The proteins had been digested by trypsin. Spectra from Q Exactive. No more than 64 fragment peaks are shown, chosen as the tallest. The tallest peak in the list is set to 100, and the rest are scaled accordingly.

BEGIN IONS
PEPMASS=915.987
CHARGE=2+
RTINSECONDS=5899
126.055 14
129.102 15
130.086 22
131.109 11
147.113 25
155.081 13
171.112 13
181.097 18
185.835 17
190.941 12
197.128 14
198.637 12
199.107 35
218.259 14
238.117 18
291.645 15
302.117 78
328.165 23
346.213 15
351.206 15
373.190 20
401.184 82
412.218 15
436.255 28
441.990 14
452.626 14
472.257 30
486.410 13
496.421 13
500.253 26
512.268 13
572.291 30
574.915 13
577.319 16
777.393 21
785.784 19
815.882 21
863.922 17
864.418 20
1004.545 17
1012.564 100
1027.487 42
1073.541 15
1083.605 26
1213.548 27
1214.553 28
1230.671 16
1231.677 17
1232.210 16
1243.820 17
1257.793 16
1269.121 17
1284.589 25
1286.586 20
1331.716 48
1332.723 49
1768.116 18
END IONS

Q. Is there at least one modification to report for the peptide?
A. Reportable modification: yes; oxidation on M3.

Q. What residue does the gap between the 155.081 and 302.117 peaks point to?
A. The difference is 147.036, which corresponds to methionine (M) with oxidation, residue mass 147.035.

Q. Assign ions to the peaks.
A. 147.113 (y1 +K), 577.319 (y5), 1012.564 (y9), 1083.605 (y10 +A), 1230.671 (y11 +F), 1331.716 (y12 +T), 155.081 (b2 +PG), 302.117 (b3 +M[+15.9949]), 401.184 (b4 +V), 500.253 (b5 +V), 129.102 (y1-18), 130.086 (y1-17), 238.117 (b3-64), 436.255 (b5-64), 373.190 (a4), 472.257 (a5), 1231.677 (y11 13C), 1332.723 (y12 13C)

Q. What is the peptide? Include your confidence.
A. PGM[+15.9949]VVTFAPPQLTTEVK
Conf.: highly likely, 85%
Runners-up: P[+15.9949]GMVVTFAPPQLTTEVK (less likely, 15%)

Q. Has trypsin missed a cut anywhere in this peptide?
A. No, none.

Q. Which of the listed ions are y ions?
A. y1, y5, y9, y10, y11 and y12.